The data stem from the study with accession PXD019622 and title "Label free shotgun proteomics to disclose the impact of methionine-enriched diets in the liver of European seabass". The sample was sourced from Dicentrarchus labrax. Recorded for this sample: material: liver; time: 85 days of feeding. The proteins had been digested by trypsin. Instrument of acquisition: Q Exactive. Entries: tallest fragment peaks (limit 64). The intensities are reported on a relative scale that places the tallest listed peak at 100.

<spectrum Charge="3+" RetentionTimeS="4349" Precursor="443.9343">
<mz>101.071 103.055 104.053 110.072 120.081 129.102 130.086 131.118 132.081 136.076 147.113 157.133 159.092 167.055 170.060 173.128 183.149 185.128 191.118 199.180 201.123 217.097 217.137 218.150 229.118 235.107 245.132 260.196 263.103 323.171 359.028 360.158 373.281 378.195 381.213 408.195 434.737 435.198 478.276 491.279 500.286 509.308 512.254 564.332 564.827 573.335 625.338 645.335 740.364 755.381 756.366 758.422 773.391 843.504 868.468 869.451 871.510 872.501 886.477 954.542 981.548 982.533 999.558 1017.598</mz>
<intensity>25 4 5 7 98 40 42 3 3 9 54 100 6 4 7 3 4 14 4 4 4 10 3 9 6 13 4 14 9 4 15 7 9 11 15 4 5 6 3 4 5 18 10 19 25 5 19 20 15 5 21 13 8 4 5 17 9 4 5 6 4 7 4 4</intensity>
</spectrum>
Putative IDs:
* AIQPIRYDLLK [firm, 99%]
PTMs: none; Formula: C62H104N16O16; Calculated mass: 1328.7816 Da; Intensity explained: 49%; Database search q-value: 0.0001
Identified fragments:
147.113: y1 +K
260.196: y2 +L
373.281: y3 +L
509.308: y8^2
573.335: y9^2 +Q
185.128: b2 +AI
129.102: y1-H2O
130.086: y1-NH3
564.332: y9-H2O^2
564.827: y9-NH3^2
157.133: a2
435.198: int. RYD
645.335: int. PIRYD
758.422: int. PIRYDL
101.071: immonium Q
136.076: immonium Y